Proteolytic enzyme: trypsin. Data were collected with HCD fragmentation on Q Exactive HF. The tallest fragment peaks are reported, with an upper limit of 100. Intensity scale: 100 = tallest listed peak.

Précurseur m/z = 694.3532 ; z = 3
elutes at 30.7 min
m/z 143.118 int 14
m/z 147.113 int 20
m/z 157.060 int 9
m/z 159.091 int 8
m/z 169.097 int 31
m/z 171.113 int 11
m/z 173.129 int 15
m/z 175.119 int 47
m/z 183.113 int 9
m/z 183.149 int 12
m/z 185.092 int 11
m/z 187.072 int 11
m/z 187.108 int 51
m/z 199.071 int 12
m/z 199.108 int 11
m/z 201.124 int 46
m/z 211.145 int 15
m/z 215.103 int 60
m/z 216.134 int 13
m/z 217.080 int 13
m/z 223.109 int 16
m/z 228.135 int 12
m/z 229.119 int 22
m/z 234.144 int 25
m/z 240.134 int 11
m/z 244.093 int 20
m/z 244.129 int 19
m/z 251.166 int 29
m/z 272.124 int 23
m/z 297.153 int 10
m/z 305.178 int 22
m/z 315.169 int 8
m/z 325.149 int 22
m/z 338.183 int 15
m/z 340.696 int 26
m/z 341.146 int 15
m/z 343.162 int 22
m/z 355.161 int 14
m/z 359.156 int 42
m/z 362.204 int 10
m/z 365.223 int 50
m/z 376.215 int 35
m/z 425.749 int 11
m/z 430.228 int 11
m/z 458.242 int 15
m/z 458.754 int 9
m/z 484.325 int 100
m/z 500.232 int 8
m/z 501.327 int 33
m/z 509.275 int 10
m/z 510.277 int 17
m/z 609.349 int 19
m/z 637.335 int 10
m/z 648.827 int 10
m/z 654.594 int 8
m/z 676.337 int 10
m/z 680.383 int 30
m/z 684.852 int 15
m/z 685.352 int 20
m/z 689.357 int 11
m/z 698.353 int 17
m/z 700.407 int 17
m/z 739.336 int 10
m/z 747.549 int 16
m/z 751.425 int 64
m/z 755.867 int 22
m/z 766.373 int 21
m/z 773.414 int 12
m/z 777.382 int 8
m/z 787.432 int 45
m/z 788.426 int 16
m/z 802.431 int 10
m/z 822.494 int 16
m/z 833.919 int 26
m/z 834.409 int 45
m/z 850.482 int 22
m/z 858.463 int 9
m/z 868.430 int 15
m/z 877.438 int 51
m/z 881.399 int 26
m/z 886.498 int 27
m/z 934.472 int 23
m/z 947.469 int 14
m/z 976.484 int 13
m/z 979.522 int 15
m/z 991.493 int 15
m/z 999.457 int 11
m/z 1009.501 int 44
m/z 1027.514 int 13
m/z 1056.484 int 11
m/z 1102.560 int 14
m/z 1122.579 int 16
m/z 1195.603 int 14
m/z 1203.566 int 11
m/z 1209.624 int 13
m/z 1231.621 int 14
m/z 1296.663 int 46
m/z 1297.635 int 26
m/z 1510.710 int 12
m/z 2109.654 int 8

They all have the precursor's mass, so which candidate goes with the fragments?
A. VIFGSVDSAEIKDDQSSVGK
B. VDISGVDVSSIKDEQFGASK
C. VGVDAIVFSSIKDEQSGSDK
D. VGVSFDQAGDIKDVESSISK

(B)

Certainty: 0.99
Fragment matches: 147.113 = y1 | 187.108 = a2 | 215.103 = b2 | 216.134 = y2-H2O | 234.144 = y2 | 244.129 = int(SGV) | 272.124 = int(GVD) | 305.178 = y3 | 359.156 = int(SGVD) | 362.204 = y4 | 509.275 = y5 | 637.335 = y6 | 648.827 = y12^2 | 689.357 = y13-H2O^2 | 698.353 = y13^2 | 755.867 = y14^2 | 766.373 = y7 | 833.919 = y16^2 | 868.430 = y17-H2O^2 | 877.438 = y17^2 | 881.399 = y8 | 991.493 = y19^2 | 1009.501 = y9 | 1122.579 = y10 | 1209.624 = y11 | 1296.663 = y12 | 1510.710 = y14